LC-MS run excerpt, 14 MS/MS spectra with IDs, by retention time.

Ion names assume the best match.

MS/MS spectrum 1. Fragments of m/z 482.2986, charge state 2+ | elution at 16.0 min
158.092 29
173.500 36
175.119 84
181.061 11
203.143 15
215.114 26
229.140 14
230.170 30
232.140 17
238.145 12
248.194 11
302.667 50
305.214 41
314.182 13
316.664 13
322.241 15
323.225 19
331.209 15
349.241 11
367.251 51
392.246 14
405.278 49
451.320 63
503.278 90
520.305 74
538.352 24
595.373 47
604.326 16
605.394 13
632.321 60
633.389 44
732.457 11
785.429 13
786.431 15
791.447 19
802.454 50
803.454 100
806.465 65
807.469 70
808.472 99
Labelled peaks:
175.119 → y1 +R
232.140 → y2 +G
331.209 → y3 +V
392.246 → b1 +[TMTpro]-S
520.305 → b3 +AG
633.389 → b4 +L
732.457 → b5 +V
158.092 → y1-NH3
215.114 → y2-NH3
314.182 → y3-NH3
605.394 → a4
305.214 → intact tag
Rank 1: [TMTpro]-SAGLVGR
Posterior probability: 98%

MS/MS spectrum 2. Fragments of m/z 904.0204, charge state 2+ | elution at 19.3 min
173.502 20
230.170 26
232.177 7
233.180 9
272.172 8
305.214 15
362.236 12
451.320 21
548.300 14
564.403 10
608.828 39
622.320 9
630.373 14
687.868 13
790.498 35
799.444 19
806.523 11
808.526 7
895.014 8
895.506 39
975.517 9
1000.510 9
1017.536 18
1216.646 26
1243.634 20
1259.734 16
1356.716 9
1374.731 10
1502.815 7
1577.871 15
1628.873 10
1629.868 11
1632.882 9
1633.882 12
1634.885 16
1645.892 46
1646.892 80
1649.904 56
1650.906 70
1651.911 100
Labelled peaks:
451.320 → y1 +K[TMTpro]
564.403 → y2 +L
790.498 → y4 +PE
1259.734 → y8
630.373 → y8++
362.236 → b1 +[TMTpro]-G
548.300 → b3 +GE
1017.536 → b7
1243.634 → b9 +PE
622.320 → b9++
1356.716 → b10 +L
1000.510 → b7-NH3
895.014 → parent-H2O++
895.506 → parent-NH3++
305.214 → intact tag
Rank 1: [TMTpro]-GGEANQRPELK[TMTpro]
Posterior probability: 99%

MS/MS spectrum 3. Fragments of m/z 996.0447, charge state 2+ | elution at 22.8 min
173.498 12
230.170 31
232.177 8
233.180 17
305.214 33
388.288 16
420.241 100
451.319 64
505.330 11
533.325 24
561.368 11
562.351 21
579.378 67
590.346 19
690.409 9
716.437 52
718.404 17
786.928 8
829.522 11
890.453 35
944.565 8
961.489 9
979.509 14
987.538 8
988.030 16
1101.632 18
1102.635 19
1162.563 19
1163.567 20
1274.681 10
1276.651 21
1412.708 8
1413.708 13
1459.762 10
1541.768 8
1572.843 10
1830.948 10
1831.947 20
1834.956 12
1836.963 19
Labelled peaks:
451.319 → y1 +K[TMTpro]
579.378 → y2 +Q
716.437 → y3 +H
829.522 → y4 +L
1101.632 → y7 +ASN
420.241 → b1 +[TMTpro]-D
533.325 → b2 +I
590.346 → b3 +G
718.404 → b4 +Q
890.453 → b6 +GD
961.489 → b7 +A
1162.563 → b9 +SN
1412.708 → b11 +LH
561.368 → y2-H2O
505.330 → a2
562.351 → a3
690.409 → a4
987.538 → parent-NH3++
305.214 → intact tag
1102.635 → y7 iso1
1163.567 → b9 iso1
1413.708 → b11 iso1
Rank 1: [TMTpro]-DIGQGDASNLHQK[TMTpro]
Posterior probability: 99%

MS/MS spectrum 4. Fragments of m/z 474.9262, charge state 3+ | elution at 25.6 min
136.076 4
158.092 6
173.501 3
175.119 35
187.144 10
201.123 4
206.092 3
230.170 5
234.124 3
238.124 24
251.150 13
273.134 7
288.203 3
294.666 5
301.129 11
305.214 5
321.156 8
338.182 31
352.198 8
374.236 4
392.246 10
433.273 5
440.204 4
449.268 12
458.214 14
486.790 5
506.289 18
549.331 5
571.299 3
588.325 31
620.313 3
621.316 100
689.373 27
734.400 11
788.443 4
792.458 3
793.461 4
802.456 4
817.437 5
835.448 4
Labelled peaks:
175.119 → y1 +R
338.182 → y2 +Y
238.124 → y3++ +H
588.325 → y4 +L
294.666 → y4++
689.373 → y5 +T
802.456 → y6 +L
392.246 → b1 +[TMTpro]-S
449.268 → b2 +G
506.289 → b3 +G
621.316 → b4 +D
734.400 → b5 +L
835.448 → b6 +T
158.092 → y1-NH3
321.156 → y2-NH3
458.214 → y3-NH3
571.299 → y4-NH3
817.437 → b6-H2O
251.150 → internal LH
273.134 → internal HY-CO
301.129 → internal HY
352.198 → internal TLH
136.076 → immonium Y
305.214 → intact tag
Rank 1: [TMTpro]-SGGDLTLHYR
Posterior probability: 99%

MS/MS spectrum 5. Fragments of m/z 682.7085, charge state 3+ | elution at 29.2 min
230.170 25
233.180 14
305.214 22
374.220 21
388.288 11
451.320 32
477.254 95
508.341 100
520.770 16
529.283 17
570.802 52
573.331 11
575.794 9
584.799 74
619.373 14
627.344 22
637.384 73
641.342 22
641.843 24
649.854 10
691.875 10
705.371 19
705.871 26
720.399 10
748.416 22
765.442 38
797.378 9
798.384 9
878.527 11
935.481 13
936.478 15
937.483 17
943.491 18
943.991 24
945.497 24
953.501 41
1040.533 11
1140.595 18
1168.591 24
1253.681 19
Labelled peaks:
451.320 → y1 +K[TMTpro]
508.341 → y2 +G
637.384 → y3 +E
765.442 → y4 +Q
878.527 → y5 +L
953.501 → b5
477.254 → b5++
1040.533 → b6 +S
520.770 → b6++
1168.591 → b7 +Q
584.799 → b7++
641.342 → b8++ +L
705.371 → b9++ +Q
619.373 → y3-H2O
748.416 → y4-NH3
374.220 → y4-H2O++
573.331 → b2-NH3
720.399 → b3-NH3
936.478 → b5-NH3
575.794 → b7-H2O++
1140.595 → a7
305.214 → intact tag
641.843 → b8++ iso1
705.871 → b9++ iso1
937.483 → b5-NH3 iso1
Rank 1: [TMTpro]-REFTDSQLQEGK[TMTpro]
Posterior probability: 99%

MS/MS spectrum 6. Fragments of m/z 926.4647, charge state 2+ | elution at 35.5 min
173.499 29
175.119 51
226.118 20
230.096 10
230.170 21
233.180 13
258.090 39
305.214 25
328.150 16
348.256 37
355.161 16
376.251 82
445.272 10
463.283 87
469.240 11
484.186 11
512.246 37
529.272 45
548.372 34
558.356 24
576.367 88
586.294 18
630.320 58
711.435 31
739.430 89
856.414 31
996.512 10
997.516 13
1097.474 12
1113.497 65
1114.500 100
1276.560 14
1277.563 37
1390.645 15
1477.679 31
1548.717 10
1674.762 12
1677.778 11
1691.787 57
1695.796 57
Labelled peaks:
175.119 → y1 +R
529.272 → y4 +PQE
630.320 → y5 +T
856.414 → y7 +PE
1113.497 → y9 +PC[Carbamidomethyl]
1276.560 → y10 +Y
376.251 → b1 +[TMTpro]-A
463.283 → b2 +S
576.367 → b3 +L
739.430 → b4 +Y
996.512 → b6 +PC[Carbamidomethyl]
512.246 → y4-NH3
445.272 → b2-H2O
558.356 → b3-H2O
348.256 → a1
548.372 → a3
711.435 → a4
226.118 → internal PQ
230.096 → internal PC[Carbamidomethyl]-CO
258.090 → internal PC[Carbamidomethyl]
328.150 → internal PET
355.161 → internal PQE
484.186 → internal PC[Carbamidomethyl]PE
305.214 → intact tag
997.516 → b6 iso1
Rank 1: [TMTpro]-ASLYPC[Carbamidomethyl]PETPQER
Posterior probability: 99%

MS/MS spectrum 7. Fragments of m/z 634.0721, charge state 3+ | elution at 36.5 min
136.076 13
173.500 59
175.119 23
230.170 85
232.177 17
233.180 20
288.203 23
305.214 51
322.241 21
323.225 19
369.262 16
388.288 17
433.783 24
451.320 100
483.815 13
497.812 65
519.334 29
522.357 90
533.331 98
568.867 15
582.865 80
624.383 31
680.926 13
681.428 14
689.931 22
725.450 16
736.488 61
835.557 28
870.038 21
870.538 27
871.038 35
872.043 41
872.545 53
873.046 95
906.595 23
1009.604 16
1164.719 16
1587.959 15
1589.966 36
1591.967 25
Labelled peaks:
451.320 → y1 +K[TMTpro]
522.357 → y2 +A
736.488 → y4 +TL
835.557 → y5 +V
906.595 → y6 +A
369.262 → b1++ +[TMTpro]-K[TMTpro]
433.783 → b2++ +E
497.812 → b3++ +Q
533.331 → b4++ +A
1164.719 → b5 +V
582.865 → b5++
689.931 → b7++ +TL
725.450 → b8++ +A
624.383 → b6-H2O++
680.926 → b7-H2O++
305.214 → intact tag
681.428 → b7-H2O++ iso1
Rank 1: [TMTpro]-K[TMTpro]EQAVTLAK[TMTpro]
Posterior probability: 99%

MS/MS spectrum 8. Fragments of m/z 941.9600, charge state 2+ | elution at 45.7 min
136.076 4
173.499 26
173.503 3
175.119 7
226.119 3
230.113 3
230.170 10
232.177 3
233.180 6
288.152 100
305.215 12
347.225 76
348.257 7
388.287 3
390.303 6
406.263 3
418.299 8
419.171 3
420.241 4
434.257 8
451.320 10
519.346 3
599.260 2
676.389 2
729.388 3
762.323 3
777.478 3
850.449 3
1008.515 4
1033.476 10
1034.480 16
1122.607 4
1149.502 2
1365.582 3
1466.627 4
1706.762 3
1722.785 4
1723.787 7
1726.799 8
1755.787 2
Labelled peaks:
175.119 → y1 +R
599.260 → y4 +YC[Carbamidomethyl]T
762.323 → y5 +Y
1033.476 → y8 +SAI
418.299 → b1 +[TMTpro]-L
519.346 → b2 +T
850.449 → b5 +SED
1008.515 → b7 +SA
419.171 → y3-NH3
390.303 → a1
136.076 → immonium Y
305.215 → intact tag
Rank 1: [TMTpro]-LTSEDSAIYYC[Carbamidomethyl]TR
Posterior probability: 90%

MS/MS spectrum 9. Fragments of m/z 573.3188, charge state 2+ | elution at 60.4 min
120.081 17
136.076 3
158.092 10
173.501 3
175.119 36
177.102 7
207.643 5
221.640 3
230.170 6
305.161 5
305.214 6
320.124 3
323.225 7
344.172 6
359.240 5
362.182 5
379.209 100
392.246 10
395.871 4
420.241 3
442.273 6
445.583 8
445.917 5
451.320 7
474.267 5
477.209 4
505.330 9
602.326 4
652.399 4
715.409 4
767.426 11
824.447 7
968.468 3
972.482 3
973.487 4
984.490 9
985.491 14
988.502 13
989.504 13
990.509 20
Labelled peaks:
175.119 → y1 +R
379.209 → y3 +GF
392.246 → b1 +[TMTpro]-S
505.330 → b2 +I
652.399 → b3 +F
767.426 → b4 +D
824.447 → b5 +G
158.092 → y1-NH3
305.161 → y2-NH3
362.182 → y3-NH3
477.209 → y4-NH3
320.124 → internal FDG
120.081 → immonium F
305.214 → intact tag
Rank 1: [TMTpro]-SIFDGFR
Posterior probability: 99%

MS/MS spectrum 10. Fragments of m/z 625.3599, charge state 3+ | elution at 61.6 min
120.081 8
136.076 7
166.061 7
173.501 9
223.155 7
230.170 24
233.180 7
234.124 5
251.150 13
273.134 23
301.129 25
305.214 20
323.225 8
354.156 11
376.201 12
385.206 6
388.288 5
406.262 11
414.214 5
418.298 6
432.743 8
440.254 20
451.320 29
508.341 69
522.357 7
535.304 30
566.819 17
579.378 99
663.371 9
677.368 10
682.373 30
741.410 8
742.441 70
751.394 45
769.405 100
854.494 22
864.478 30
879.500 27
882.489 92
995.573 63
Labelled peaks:
451.320 → y1 +K[TMTpro]
508.341 → y2 +G
579.378 → y3 +A
742.441 → y4 +Y
879.500 → y5 +H
440.254 → y5++
406.262 → b1 +[TMTpro]-T
535.304 → b2 +E
682.373 → b3 +F
769.405 → b4 +S
882.489 → b5 +I
995.573 → b6 +I
566.819 → b7++ +H
751.394 → b4-H2O
864.478 → b5-H2O
741.410 → a4
854.494 → a5
223.155 → internal IH-CO
251.150 → internal IH
273.134 → internal HY-CO
301.129 → internal HY
414.214 → internal IHY
120.081 → immonium F
136.076 → immonium Y
305.214 → intact tag
Rank 1: [TMTpro]-TEFSIIHYAGK[TMTpro]
Posterior probability: 99%

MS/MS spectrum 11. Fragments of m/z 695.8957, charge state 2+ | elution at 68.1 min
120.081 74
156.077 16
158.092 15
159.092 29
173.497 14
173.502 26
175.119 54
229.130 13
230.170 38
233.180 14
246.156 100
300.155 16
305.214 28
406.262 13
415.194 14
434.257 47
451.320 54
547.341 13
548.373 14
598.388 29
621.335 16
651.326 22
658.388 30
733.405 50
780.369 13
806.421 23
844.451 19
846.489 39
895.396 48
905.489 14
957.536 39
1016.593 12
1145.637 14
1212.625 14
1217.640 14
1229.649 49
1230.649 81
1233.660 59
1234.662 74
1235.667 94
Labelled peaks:
175.119 → y1 +R
246.156 → y2 +A
658.388 → y6
844.451 → y8 +GE
957.536 → y9 +L
434.257 → b1 +[TMTpro]-E
547.341 → b2 +L
733.405 → b4 +GE
846.489 → b5 +L
1016.593 → b7 +LG
1145.637 → b8 +E
158.092 → y1-NH3
229.130 → y2-NH3
415.194 → y4-NH3
406.262 → a1
300.155 → internal LGE
305.214 → intact tag
Rank 1: [TMTpro]-ELGELLGEAR
Posterior probability: 99%

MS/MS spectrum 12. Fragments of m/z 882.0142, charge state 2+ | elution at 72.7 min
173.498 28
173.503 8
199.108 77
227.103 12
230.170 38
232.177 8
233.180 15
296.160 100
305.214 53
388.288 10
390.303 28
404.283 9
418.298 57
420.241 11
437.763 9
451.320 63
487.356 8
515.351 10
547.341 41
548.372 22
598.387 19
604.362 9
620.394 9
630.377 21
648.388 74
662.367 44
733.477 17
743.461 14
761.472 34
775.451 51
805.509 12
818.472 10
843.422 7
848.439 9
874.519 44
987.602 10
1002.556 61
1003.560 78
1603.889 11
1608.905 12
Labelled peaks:
451.320 → y1 +K[TMTpro]
598.387 → y2 +F
818.472 → y4 +GY
1002.556 → y6 +PS
418.298 → b1 +[TMTpro]-I
547.341 → b2 +E
648.388 → b3 +T
761.472 → b4 +I
630.377 → b3-H2O
743.461 → b4-H2O
390.303 → a1
620.394 → a3
733.477 → a4
305.214 → intact tag
1003.560 → y6 iso1
Rank 1: [TMTpro]-IETIPSGYFK[TMTpro]
Posterior probability: 99%

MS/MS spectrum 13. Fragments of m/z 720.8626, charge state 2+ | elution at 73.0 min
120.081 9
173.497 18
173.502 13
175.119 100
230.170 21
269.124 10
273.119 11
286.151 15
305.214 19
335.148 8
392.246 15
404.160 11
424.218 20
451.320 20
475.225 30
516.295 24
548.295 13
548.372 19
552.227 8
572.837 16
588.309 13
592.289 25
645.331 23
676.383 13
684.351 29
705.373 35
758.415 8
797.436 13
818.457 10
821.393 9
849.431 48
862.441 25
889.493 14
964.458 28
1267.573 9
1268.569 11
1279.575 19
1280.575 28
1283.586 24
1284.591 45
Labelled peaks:
175.119 → y1 +R
552.227 → y4 +MMD
849.431 → y7 +LLA
964.458 → y8 +D
592.289 → b3 +[TMTpro]-GDD
705.373 → b4 +L
818.457 → b5 +L
889.493 → b6 +A
273.119 → y2-NH3
404.160 → y3-NH3
305.214 → intact tag
Rank 1: [TMTpro]-GDDLLAMMDR
Posterior probability: 99%

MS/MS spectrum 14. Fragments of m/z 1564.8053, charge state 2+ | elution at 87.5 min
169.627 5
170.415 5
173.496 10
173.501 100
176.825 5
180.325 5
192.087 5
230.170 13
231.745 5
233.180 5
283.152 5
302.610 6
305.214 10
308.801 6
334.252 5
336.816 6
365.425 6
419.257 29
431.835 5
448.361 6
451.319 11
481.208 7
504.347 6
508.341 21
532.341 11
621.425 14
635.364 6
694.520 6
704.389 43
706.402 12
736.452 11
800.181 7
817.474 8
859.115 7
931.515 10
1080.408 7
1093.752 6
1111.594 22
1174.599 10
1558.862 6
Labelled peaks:
451.319 → y1 +K[TMTpro]
508.341 → y2 +G
621.425 → y3 +L
736.452 → y4 +D
1111.594 → y7 +PYD
419.257 → b1 +[TMTpro]-N
532.341 → b2 +I
704.389 → b4 +GD
817.474 → b5 +I
931.515 → b6 +N
1174.599 → b8 +QD
504.347 → a2
305.214 → intact tag
Rank 1: [TMTpro]-NIGDINQDGYPDIAVGAPYDDLGK[TMTpro]
Posterior probability: 90%

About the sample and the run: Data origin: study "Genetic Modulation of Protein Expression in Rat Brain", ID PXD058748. Species sampled: Rattus norvegicus. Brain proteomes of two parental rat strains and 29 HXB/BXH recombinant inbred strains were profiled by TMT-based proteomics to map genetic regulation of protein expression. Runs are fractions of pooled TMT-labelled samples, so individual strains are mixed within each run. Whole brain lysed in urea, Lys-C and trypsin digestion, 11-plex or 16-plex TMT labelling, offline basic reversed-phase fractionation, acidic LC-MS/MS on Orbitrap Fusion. Conditions of this sample: material: whole brain. Cleaved with trypsin. Mass spectrometer Orbitrap Fusion, fragmentation HCD.